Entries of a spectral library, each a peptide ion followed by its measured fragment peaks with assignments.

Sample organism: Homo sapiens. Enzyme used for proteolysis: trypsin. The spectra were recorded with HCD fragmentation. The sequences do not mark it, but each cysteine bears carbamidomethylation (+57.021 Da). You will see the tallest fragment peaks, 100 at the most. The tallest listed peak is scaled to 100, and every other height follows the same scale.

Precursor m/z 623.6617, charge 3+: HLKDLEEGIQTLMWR
110.072 24 H immonium
143.118 7
151.083 4
159.092 5 W immonium
175.119 24 y1
220.658 4
221.084 27
223.156 8 a2
225.043 11
239.094 31
241.084 6
251.151 39 b2
281.052 6
284.010 35
295.103 23
299.060 8
361.198 32 y2
369.123 7
402.735 7
408.712 6 y6-H2O++
461.736 9 b8++
467.257 7
492.239 45 y3
495.275 13
504.281 11
504.781 14
507.968 7
605.321 44 y4
607.351 12 b5
662.328 10
706.369 100 y5
736.406 7 b6
817.398 21 y6-NH3
818.404 27
834.428 61 y6
838.422 8
873.936 9
922.475 9 b8
965.878 7
1004.533 13 y8
1296.841 8
Confidence: 99%

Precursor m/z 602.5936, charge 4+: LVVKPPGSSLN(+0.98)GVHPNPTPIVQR
101.072 8 Q immonium
102.056 5
110.072 45 H immonium
112.088 5 R-NH3 immonium
120.082 20
127.087 4 int PG-CO
129.066 4
129.103 100
130.065 2
130.087 9
131.118 5
133.044 2
136.076 18
143.118 2
147.113 14
155.082 6 int PG
158.093 2 y1-NH3
167.082 4
169.134 2
171.113 5 int PT-CO
173.129 9 int SL-CO
175.120 24 y1
177.103 6
183.149 8 int PI-CO
184.108 6 int PN-CO
185.166 58 a2
187.108 7
187.144 5
195.113 2 int PP
197.129 6
199.108 4 int PT
199.181 4
201.124 9 int SL
211.144 6 int PI
212.104 18 int PN
213.087 4
213.161 18 b2
215.103 6
215.139 4
225.124 6
226.119 4
227.103 2
228.136 2 int VQ
228.171 10 int VK
229.119 2 int LN(+0.98)
235.119 4 int HP
242.114 2 int PGS
242.151 15
252.135 6 int PPG
254.151 6
258.145 2
272.125 2 int N(+0.98)GV
286.153 2 y2-NH3
294.154 5 int GVH
294.183 5
303.177 2 y2
304.162 6
306.696 2 y5++
331.151 4
339.166 4 int PPGS
343.202 2
356.192 2
381.187 4
402.245 6 y3
408.189 4
409.185 8 int N(+0.98)GVH
474.233 6
488.321 4
507.293 2
511.294 7 y9++
515.328 2 y4
552.824 5
579.785 5
612.385 37 y5
635.358 4
654.306 10
656.684 16 y19+++
658.371 5
715.383 12 y13++
723.369 4
748.425 5
782.410 6
810.495 39 y7
850.394 4
851.388 6
861.507 4
865.519 4 b9
887.462 5 y17++
900.469 5
919.461 2
924.525 7 y8
935.492 4
935.992 10 y18++
947.467 11
964.467 5
976.549 13
984.518 9 y19++
1021.580 52 y9
1158.619 2
1314.717 5 y12
Confidence: 99%